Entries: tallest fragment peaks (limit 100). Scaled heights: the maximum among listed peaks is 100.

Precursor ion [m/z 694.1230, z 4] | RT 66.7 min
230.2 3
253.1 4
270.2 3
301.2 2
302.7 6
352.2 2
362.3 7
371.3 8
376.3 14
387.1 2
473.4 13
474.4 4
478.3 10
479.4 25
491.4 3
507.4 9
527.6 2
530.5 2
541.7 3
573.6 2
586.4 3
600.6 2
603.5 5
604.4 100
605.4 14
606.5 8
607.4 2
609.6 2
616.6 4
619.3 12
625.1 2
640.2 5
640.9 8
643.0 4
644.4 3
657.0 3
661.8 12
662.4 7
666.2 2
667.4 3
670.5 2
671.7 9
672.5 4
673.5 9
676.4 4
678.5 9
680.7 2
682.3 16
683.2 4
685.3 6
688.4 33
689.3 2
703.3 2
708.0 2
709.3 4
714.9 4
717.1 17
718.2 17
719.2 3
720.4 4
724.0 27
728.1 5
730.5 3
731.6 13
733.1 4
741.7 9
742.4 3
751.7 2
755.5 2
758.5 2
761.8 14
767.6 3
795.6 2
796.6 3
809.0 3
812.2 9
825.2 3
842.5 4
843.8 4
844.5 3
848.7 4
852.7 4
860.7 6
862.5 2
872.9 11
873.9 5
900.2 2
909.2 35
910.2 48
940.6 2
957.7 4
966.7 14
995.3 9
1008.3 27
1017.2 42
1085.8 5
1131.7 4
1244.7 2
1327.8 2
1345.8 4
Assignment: [TMT6plex]-ATGNDLRPPPPSPSSDLTHPMK[TMT6plex] (99%)
Formula: C115[13C]8H199N31[15N]2O37S; Theoretical neutral mass: 2772.4634 Da; Precursor mass error: -0.2 ppm; Share of listed intensity explained: 56%; Bond coverage: 15 of 21; Source protein: Ubiquitin carboxyl-terminal hydrolase 36 (USP36, Q9P275); Species: Homo sapiens
Marked peaks:
* 301.2 = b1
* 371.3 = y4^2
* 376.3 = y1
* 478.3 = y6^2
* 479.4 = b7^2
* 507.4 = y2
* 586.4 = y3-H2O
* 604.4 = y3
* 605.4 = y3 13C
* 670.5 = b5-H2O
* 671.7 = y10^2
* 673.5 = b11^2
* 688.4 = b5
* 689.3 = b5 13C
* 714.9 = y11^2
* 717.1 = b12^2
* 809.0 = b14^2
* 812.2 = y13^2
* 842.5 = y5
* 860.7 = y14^2
* 909.2 = y15^2
* 910.2 = b16^2
* 966.7 = b17^2
* 1008.3 = b18-H2O^2
* 1017.2 = b18^2
* 1085.8 = b19^2
* 1244.7 = y9
* 1345.8 = b11

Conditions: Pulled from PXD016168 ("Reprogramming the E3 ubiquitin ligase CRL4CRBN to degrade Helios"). Organism: Homo sapiens. Recorded for this sample: run type: fraction series; strain: Jurkat; material: cells; health: T-cell acute lymphoblastic leukemia cell line; time: 4 hours; tmt channels: vehicle (DMSO) x3, ALV1 1 µM, ALV2 1 µM; fraction: 12. Protease for the digest: trypsin. MS instrument: Orbitrap Fusion Lumos | fragmentation: CID. MS2 resolution: low (0.5 m/z tolerance).